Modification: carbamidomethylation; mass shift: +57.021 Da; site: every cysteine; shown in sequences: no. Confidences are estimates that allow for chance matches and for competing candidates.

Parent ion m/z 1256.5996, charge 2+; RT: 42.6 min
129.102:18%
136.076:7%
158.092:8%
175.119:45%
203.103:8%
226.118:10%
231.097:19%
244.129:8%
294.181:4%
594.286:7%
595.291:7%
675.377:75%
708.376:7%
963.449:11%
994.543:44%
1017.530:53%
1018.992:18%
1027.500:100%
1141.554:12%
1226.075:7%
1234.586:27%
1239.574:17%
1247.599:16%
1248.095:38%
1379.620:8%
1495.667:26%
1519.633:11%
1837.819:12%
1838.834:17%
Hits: unidentified
Observed mass: 2511.185 Da

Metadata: The analysed material came from Mus musculus. Experimental condition: strain: CD1; material: plasma; extract: heparin-bound fraction; health: normal pancreas. Proteolysis was carried out with trypsin. For these measurements the instrument was Q Exactive.